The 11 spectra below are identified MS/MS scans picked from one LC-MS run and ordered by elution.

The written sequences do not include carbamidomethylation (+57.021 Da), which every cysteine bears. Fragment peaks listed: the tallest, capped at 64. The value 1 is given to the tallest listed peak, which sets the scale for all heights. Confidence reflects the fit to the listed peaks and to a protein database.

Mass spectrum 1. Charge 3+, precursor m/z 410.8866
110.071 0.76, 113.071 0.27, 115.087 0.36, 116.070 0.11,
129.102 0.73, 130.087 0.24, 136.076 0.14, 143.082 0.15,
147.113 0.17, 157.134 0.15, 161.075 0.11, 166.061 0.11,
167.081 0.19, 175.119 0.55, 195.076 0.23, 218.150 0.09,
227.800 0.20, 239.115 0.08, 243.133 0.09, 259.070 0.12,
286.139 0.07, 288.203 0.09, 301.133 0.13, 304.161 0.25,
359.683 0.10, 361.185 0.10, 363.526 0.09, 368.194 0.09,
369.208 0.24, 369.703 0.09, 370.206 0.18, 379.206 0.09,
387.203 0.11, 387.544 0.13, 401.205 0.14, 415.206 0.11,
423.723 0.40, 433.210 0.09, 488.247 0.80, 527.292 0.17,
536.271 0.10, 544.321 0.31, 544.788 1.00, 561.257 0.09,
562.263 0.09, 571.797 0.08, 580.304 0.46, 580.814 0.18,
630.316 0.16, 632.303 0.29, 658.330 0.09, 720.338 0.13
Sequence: AALEKEREER
ID confidence: 99%
Peak labels:
m/z 115.087: a2
m/z 143.082: b2
m/z 175.119: y1
m/z 304.161: y2
m/z 359.683: y5^2
m/z 363.526: y8^3
m/z 415.206: y6-NH3^2
m/z 423.723: y6^2
m/z 433.210: y3
m/z 488.247: y7^2
m/z 536.271: y8-NH3^2
m/z 544.788: y8^2
m/z 571.797: y9-NH3^2
m/z 580.304: y9^2

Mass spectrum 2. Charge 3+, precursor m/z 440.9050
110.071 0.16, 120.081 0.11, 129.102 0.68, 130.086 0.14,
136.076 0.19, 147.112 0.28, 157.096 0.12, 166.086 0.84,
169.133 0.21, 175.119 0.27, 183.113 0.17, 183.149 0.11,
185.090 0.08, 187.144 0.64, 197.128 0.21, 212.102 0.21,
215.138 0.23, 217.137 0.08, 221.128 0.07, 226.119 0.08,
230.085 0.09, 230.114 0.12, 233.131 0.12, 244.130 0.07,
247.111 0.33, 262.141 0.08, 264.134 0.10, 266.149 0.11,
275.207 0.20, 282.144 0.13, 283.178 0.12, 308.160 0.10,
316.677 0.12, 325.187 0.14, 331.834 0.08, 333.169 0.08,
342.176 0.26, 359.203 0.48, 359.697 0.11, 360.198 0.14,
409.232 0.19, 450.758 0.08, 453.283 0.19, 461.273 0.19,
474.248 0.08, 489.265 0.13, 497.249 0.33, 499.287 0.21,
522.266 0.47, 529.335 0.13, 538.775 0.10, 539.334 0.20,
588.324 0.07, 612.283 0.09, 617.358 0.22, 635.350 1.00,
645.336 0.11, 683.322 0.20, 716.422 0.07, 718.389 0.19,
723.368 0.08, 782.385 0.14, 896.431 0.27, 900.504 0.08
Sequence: TILPGGVADQHGR
ID confidence: 98%
Peak labels:
m/z 110.071: Imm-H
m/z 175.119: y1
m/z 187.144: a2
m/z 197.128: b2-H2O
m/z 212.102: internal-PGG
m/z 215.138: b2
m/z 325.187: internal-LPGG
m/z 331.834: y10^3
m/z 497.249: y4
m/z 612.283: y5
m/z 683.322: y6
m/z 782.385: y7
m/z 896.431: y9

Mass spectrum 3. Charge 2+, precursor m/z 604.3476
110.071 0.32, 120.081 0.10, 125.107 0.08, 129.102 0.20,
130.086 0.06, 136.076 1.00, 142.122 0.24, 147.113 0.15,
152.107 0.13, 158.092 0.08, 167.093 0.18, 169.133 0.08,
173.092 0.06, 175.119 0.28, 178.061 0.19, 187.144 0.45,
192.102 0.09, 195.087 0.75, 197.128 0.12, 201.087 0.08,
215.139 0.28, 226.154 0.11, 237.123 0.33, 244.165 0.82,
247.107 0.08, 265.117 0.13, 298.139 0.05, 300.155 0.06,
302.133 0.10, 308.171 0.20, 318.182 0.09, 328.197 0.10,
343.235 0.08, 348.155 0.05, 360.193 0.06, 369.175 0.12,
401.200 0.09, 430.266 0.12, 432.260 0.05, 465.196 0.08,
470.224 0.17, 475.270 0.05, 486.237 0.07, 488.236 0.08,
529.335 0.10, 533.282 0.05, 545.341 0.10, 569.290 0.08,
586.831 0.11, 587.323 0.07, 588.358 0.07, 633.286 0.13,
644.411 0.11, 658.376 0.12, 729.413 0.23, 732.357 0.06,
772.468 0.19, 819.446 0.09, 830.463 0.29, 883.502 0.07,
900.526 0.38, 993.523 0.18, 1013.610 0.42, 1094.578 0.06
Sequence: GHLQQVLSGLR
ID confidence: 99%
Peak labels:
m/z 110.071: Imm-H
m/z 158.092: y1-NH3
m/z 167.093: a2
m/z 175.119: y1
m/z 195.087: b2
m/z 308.171: b3
m/z 328.197: y3-NH3
m/z 432.260: y4
m/z 545.341: y5
m/z 644.411: y6
m/z 772.468: y7
m/z 883.502: y8-NH3
m/z 900.526: y8
m/z 1013.610: y9
Likely interfering peptide: LTYTAEVSVPK, charge 2, m/z 604.33; its peaks: y1 147.113, b2 215.139, y2 244.165, y3 343.235, y4 430.266, y5 529.335, y6 658.376, y7 729.413, y8 830.463, y9 993.523, y10 1094.578

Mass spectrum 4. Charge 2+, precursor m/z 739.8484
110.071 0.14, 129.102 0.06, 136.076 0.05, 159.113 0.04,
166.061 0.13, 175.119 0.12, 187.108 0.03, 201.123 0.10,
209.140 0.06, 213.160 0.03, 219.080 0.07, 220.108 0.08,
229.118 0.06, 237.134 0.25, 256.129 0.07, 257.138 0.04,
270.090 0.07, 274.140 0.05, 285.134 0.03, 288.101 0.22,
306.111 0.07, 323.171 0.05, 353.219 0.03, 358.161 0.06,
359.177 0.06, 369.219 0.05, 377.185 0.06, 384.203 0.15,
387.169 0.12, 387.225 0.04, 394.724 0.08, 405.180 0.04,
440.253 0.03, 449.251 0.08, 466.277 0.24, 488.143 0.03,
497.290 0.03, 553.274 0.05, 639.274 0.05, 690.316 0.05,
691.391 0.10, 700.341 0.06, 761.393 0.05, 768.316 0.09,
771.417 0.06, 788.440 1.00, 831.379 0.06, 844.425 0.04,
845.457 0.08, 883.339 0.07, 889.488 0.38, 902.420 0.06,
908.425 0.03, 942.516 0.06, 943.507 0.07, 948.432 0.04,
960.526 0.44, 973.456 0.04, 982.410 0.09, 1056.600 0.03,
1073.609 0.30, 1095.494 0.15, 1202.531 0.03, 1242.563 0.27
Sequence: VHFLVDEGYEDR
ID confidence: 99%
Peak labels:
m/z 110.071: Imm-H
m/z 136.076: Imm-Y
m/z 175.119: y1
m/z 209.140: a2
m/z 237.134: b2
m/z 384.203: b3
m/z 497.290: b4
m/z 639.274: y5
m/z 690.316: y11^2
m/z 768.316: y6
m/z 883.339: y7
m/z 982.410: y8
m/z 1095.494: y9
m/z 1242.563: y10

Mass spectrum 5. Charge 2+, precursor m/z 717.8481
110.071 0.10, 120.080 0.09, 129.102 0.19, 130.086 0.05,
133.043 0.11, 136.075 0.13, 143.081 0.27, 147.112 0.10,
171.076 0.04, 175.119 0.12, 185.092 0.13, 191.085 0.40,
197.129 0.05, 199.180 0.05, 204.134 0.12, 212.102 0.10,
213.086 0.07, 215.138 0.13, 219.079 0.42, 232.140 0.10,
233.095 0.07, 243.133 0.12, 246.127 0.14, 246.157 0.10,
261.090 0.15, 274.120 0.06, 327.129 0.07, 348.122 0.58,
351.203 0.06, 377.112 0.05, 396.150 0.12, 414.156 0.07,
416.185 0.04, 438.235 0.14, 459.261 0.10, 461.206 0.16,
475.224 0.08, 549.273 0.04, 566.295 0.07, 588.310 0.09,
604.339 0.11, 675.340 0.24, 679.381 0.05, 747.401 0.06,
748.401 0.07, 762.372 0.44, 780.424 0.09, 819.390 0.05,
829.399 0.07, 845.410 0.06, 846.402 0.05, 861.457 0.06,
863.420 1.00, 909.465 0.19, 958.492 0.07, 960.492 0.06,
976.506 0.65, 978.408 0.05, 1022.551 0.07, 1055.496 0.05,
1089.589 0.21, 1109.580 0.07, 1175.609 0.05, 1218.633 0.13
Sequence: MEAQDLSSVIDAR
ID confidence: 90%
Peak labels:
m/z 175.119: y1
m/z 233.095: a2
m/z 246.157: y2
m/z 261.090: b2
m/z 747.401: y7
m/z 958.492: y9-NH3

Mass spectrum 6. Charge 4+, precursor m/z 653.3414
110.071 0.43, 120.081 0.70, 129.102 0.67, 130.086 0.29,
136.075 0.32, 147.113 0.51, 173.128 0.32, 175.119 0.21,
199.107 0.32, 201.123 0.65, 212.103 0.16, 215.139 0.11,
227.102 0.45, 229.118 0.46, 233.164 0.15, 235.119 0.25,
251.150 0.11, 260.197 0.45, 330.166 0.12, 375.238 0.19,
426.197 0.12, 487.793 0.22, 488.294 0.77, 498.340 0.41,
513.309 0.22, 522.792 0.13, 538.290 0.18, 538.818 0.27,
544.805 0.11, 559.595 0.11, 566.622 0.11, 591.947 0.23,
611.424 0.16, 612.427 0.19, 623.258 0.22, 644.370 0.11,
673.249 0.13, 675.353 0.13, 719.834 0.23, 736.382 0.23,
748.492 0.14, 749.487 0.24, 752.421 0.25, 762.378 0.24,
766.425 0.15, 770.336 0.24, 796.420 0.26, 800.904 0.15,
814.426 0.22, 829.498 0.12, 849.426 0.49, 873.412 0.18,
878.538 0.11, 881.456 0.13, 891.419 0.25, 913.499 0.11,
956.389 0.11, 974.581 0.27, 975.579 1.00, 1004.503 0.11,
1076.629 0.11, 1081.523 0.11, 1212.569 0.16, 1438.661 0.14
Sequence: LKGEIDASVPEMEADLRGPQVDIK
ID confidence: 90%
Peak labels:
m/z 129.102: y1-H2O
m/z 130.086: y1-NH3
m/z 147.113: y1
m/z 260.197: y2
m/z 513.309: y9^2
m/z 566.622: y15^3
m/z 736.382: y13^2
m/z 796.420: b8-H2O
m/z 800.904: y14^2
m/z 814.426: b8
m/z 849.426: y15^2
m/z 913.499: b9
Likely interfering peptide: ADPHLCDFLESHYLDK, charge 3, m/z 653.97; its peaks: y4 538.290, y6 762.378, y7 891.419, b8 956.389, y8 1004.503

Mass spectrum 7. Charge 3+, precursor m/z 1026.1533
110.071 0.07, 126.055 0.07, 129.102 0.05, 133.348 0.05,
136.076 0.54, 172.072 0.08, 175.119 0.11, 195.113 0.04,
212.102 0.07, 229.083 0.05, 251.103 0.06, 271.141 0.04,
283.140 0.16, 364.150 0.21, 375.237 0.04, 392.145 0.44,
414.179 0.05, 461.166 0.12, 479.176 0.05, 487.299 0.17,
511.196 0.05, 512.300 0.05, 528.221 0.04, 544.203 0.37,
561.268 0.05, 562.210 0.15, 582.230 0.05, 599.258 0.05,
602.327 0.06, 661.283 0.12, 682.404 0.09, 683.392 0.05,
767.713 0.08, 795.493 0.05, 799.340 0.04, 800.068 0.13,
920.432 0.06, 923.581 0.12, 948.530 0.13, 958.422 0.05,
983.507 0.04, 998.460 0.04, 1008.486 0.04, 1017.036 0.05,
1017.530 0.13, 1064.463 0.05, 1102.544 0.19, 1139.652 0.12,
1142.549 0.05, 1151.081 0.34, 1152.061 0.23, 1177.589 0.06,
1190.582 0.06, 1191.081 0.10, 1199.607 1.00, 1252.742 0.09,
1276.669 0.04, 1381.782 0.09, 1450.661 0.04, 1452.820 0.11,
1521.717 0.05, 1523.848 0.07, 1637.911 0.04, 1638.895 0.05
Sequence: [+42.0106]-ADYSTVPPPSSGSAGGGGGGVVNDAFKDALQR
ID confidence: 90%
Peak labels:
m/z 136.076: Imm-Y
m/z 172.072: internal-GGG
m/z 175.119: y1
m/z 195.113: internal-PP
m/z 229.083: b2
m/z 251.103: internal-YS
m/z 271.141: internal-GGGV
m/z 364.150: a3
m/z 392.145: b3
m/z 461.166: b4-H2O
m/z 479.176: b4
m/z 487.299: y4
m/z 562.210: b5-H2O
m/z 602.327: y5
m/z 661.283: b6-H2O
m/z 948.530: y8
m/z 1102.544: y24^2
m/z 1142.549: y25-NH3^2
m/z 1151.081: y25^2
m/z 1177.589: y10
m/z 1190.582: y26-H2O^2
m/z 1191.081: y26-NH3^2
m/z 1199.607: y26^2
m/z 1276.669: y11

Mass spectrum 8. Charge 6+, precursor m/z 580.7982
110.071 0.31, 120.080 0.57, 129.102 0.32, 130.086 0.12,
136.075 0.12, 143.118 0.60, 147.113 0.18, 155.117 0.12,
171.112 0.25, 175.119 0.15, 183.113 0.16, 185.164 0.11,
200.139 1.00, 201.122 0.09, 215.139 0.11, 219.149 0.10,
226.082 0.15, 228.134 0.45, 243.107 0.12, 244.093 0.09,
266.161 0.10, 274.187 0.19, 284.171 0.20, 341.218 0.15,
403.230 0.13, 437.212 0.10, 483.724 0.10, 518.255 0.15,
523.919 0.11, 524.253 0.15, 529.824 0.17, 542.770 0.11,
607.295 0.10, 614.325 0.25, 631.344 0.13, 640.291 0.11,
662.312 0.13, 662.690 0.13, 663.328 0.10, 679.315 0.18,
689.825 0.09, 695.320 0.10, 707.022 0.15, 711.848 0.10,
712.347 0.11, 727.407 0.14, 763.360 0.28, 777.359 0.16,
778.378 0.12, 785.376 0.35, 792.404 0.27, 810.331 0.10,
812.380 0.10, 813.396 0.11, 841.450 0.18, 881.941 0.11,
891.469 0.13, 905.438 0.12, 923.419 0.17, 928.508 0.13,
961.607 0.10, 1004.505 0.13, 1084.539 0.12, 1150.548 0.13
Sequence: NLIDEGHAATQLVNQLHDAIIENENLSDKHK
ID confidence: 90%
Peak labels:
m/z 110.071: Imm-H
m/z 129.102: y1-H2O
m/z 130.086: y1-NH3
m/z 147.113: y1
m/z 200.139: a2
m/z 228.134: b2
m/z 266.161: y2-H2O
m/z 284.171: y2
m/z 341.218: b3
m/z 437.212: internal-LHDA
m/z 542.770: y9^2
m/z 607.295: y10^2
m/z 614.325: y5
m/z 727.407: y6
m/z 841.450: y7
m/z 881.941: y15^2
m/z 1084.539: y9
m/z 1150.548: b11

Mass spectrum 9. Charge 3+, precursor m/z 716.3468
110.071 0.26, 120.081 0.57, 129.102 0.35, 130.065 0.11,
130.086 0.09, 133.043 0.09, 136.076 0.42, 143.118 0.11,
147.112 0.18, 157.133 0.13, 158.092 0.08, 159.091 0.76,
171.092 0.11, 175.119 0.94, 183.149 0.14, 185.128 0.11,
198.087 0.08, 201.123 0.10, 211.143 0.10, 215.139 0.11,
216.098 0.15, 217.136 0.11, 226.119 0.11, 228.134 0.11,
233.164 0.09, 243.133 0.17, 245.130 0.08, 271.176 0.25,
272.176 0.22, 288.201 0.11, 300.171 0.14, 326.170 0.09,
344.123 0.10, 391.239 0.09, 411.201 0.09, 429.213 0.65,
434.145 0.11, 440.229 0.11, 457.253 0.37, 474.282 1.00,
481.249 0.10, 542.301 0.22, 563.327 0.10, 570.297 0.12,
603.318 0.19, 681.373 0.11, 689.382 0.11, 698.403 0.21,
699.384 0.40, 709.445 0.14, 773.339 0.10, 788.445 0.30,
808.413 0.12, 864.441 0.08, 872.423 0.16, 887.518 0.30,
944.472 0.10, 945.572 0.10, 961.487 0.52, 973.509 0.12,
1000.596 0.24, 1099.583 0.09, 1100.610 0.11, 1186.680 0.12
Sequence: NTHLCFVNTVPWDQLFR
ID confidence: 90%
Peak labels:
m/z 110.071: Imm-H
m/z 120.081: Imm-F
m/z 133.043: Imm-C(cam)
m/z 158.092: y1-NH3
m/z 159.091: Imm-W
m/z 175.119: y1
m/z 198.087: b2-H2O
m/z 216.098: b2
m/z 481.249: y7^2
m/z 563.327: y4
m/z 773.339: b6
m/z 864.441: y6
m/z 944.472: y7-NH3
m/z 961.487: y7

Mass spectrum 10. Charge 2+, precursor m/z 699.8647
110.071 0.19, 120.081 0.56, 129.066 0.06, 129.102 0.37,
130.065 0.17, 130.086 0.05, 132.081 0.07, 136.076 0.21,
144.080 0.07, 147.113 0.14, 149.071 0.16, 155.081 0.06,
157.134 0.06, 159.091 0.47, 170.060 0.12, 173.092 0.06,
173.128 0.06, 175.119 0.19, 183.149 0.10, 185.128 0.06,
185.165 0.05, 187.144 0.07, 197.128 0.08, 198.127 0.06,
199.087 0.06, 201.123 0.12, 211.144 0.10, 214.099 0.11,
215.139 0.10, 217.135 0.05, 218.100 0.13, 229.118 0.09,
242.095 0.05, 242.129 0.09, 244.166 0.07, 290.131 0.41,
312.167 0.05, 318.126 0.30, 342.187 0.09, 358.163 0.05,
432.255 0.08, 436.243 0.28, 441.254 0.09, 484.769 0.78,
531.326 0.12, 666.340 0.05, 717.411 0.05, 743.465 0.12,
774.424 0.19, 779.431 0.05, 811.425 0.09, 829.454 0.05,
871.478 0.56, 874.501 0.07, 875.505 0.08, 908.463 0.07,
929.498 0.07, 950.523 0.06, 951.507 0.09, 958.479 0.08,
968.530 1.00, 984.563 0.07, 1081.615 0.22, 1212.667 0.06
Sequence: WMLPPGWVSLGR
ID confidence: 90%
Peak labels:
m/z 155.081: internal-PG
m/z 159.091: Imm-W
m/z 173.128: internal-SL-CO
m/z 175.119: y1
m/z 183.149: internal-LP-CO
m/z 201.123: internal-SL
m/z 211.144: internal-LP
m/z 290.131: a2
m/z 318.126: b2
m/z 342.187: internal-MLP
m/z 432.255: y4
m/z 436.243: y8^2
m/z 484.769: y9^2
m/z 531.326: y5
m/z 774.424: y7
m/z 871.478: y8
m/z 950.523: y9-H2O
m/z 951.507: y9-NH3
m/z 968.530: y9
m/z 1081.615: y10

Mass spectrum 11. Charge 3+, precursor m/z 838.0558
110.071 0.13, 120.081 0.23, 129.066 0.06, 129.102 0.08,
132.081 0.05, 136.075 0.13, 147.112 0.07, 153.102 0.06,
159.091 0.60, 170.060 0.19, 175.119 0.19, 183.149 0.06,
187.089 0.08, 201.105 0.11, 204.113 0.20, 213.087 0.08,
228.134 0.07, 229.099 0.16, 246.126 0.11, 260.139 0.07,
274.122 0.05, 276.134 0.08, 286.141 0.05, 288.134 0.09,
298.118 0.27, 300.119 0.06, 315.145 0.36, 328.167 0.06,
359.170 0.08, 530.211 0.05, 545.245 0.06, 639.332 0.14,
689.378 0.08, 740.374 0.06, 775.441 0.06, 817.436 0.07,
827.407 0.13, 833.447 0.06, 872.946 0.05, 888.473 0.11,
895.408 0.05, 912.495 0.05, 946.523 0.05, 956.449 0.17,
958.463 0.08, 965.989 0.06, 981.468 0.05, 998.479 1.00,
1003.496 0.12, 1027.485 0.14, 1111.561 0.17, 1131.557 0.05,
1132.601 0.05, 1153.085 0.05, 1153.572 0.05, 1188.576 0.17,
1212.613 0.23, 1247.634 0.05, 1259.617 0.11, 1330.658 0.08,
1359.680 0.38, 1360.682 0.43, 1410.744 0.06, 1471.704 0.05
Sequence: FATGITPFEFENMAESTGMYLR
ID confidence: 90%
Peak labels:
m/z 120.081: Imm-F
m/z 136.075: Imm-Y
m/z 175.119: y1
m/z 201.105: b2-H2O
m/z 359.170: b4-H2O
m/z 639.332: y5
m/z 740.374: y6
m/z 827.407: y7
m/z 956.449: y8
m/z 1027.485: y9
Likely interfering peptide: WQFTLPMMSTLYR, charge 2, m/z 837.42; its peaks: b2 315.145, y8 998.479, y9 1111.561, y10 1212.613, y11 1359.680

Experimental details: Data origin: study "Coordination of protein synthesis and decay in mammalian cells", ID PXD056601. The biological source of the sample is Mus musculus. The proteins underwent trypsin digestion. For these measurements the instrument was Orbitrap Exploris 480 and fragmentation was done by HCD.